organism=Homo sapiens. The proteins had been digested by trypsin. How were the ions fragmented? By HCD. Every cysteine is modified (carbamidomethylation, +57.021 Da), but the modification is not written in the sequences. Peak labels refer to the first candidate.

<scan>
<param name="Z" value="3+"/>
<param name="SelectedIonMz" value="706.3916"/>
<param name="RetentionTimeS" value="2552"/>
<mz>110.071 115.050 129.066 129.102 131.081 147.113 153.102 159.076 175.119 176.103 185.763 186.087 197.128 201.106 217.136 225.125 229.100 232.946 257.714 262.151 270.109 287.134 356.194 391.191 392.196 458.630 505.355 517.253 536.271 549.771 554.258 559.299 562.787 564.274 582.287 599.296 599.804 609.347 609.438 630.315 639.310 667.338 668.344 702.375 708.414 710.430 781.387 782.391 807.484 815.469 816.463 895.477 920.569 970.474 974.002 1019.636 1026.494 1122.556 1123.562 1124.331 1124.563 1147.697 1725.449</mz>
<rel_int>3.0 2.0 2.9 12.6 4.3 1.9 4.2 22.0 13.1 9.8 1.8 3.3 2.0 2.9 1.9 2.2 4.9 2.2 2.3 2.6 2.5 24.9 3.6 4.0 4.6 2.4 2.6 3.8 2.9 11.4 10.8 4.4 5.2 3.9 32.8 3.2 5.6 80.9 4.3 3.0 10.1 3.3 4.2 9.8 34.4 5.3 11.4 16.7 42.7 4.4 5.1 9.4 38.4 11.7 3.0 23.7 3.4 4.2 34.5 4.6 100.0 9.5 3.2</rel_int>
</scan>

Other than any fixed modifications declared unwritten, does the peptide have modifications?
Yes. The peptide carries the following: cyclisation to pyroglutamate on the N-terminus.

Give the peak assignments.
{"y(1) +R": 175.119, "y(2) +S": 262.151, "y(5) +PLH": 609.347, "y(6) +V": 708.414, "y(7) +V": 807.484, "y(8) +L": 920.569, "y(9) +V": 1019.636, "y(10) +Q": 1147.697, "b(2) +[Gln->pyro-Glu]-QL": 225.125, "b(6)": 582.287, "b(7) +G": 639.310, "b(10) +PPH": 970.474, "b(11)(2+) +Q": 549.771, "b(6)-H2O": 564.274, "a(2)": 197.128, "int. GG": 115.050, "int. DGP": 270.109, "int. PPHQV": 559.299, "immonium H": 110.071}

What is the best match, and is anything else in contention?
[Gln->pyro-Glu]-QLGGKDGPPHQVLVVPLHSR (99%)